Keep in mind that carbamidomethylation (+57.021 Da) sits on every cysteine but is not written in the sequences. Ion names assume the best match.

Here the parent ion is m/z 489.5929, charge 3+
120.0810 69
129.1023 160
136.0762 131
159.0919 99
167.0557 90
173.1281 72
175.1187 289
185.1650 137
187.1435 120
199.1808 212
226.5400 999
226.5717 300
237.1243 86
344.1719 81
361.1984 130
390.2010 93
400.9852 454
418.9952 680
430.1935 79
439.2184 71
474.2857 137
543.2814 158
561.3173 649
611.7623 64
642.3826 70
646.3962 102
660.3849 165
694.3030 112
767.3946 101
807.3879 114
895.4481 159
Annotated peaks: y1 = 175.1187; y2 = 361.1984; y3 = 474.2857; y4 = 561.3173; y5 = 660.3849; b6 = 694.3030; b7 = 807.3879; y2-NH3 = 344.1719; a2 = 237.1243; int(KDEG) = 430.1935; immonium Y = 136.0762; immonium W = 159.0919
Sequence: TYKDEGLVSLWR (99%)
PTMs: none
Chemical formula: C67H103N17O20
Monoisotopic mass: 1465.7565 Da
Precursor mass error: +0.2 ppm
Matched intensity: 34%
Bonds covered: 6 of 11
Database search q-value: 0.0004
Residues the ladder does not order: T1-G6

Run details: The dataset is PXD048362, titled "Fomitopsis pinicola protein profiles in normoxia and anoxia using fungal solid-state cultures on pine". Organism: Fomitopsis pinicola. The peptides come from proteins digested with trypsin. Note that the instrument was Orbitrap Exploris 480.